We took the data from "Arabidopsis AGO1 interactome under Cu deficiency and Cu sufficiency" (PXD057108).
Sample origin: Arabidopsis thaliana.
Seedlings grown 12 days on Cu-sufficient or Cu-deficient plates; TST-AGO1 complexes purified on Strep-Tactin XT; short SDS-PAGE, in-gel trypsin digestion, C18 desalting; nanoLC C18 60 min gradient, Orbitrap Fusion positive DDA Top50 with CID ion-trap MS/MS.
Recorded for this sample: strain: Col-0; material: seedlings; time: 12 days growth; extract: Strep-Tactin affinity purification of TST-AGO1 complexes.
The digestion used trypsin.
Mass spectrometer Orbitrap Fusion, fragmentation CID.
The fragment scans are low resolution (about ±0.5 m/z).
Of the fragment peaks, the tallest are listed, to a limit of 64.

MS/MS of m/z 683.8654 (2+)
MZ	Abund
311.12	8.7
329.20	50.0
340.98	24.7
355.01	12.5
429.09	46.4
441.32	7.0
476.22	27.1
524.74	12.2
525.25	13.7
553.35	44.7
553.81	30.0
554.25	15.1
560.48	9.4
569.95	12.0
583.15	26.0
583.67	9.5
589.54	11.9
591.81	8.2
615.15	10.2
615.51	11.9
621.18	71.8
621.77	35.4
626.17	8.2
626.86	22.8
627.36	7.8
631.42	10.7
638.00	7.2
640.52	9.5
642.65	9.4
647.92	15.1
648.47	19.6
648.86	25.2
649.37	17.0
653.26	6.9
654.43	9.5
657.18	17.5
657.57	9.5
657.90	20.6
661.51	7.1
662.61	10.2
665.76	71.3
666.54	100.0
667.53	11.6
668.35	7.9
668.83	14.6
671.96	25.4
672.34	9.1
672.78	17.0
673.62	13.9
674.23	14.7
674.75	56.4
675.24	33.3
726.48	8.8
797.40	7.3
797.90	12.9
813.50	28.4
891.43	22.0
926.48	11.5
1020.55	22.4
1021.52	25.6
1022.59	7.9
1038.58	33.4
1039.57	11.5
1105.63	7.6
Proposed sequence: SPQQLSHLFPGR (0.99)
Chemical formula: C61H95N19O17; Monoisotopic mass: 1365.7153 Da; Precursor error: +0.7 ppm; Intensity explained: 27%; Bonds covered: 7 of 11; Measured neutral mass: 1365.716 Da
Ion assignments: y3-H2O 311.12, y3 329.20, b4 441.32, y4 476.22, b5 554.25, y10^2+ 591.81, y11^2+ 640.52, precursor-H2O^2+ 674.75, y6 726.48, y7 813.50, b8 891.43, y8 926.48, b9-H2O 1020.55, b9-NH3 1021.52, b9-NH3 isotope 1022.59, b9 1038.58, b9 isotope 1039.57